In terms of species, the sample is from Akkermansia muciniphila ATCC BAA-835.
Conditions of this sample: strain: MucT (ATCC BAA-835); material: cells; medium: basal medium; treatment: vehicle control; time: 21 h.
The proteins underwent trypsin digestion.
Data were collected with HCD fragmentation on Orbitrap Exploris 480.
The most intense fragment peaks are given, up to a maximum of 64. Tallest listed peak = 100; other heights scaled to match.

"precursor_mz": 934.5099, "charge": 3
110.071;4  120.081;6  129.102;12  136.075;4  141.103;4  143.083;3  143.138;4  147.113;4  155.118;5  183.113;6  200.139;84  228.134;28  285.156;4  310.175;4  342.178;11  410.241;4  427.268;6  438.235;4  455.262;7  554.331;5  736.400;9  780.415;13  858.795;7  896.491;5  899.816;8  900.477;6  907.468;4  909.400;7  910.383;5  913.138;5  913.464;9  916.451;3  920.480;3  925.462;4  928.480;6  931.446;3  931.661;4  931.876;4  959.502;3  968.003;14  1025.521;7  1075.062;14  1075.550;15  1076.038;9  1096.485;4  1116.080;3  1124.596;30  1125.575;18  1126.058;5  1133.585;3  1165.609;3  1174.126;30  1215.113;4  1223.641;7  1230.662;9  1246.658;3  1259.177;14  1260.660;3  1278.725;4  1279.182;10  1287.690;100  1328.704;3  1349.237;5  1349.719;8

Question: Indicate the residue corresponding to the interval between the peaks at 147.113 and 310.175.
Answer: Gap 163.062: tyrosine (Y), residue mass 163.063.

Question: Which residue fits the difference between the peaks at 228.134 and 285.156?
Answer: The gap amounts to 57.022; the matching residue is glycine (G) at residue mass 57.021.

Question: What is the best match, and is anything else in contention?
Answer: NIGGLVVVDFIDMRHRKDQQAVYK, probability 90%

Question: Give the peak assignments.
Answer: 110.07 (H immonium); 120.08 (F immonium); 129.10 (y1-18); 136.08 (Y immonium); 147.11 (y1); 200.14 (a2); 228.13 (b2); 285.16 (b3); 310.18 (y2); 342.18 (b4); 427.27 (a5); 438.24 (b5-17); 455.26 (b5); 554.33 (b6); 736.40 (y6); 780.42 (y12^2); 858.80 (y22^3); 896.49 (y23^3); 959.50 (y15-17^2); 968.00 (y15^2); 1025.52 (y16^2); 1075.06 (y17^2); 1116.08 (y18-17^2); 1124.60 (y18^2); 1165.61 (y19-17^2); 1174.13 (y19^2); 1230.66 (y20^2); 1246.66 (b22^2); 1259.18 (y21^2); 1279.18 (y22-17^2); 1287.69 (y22^2)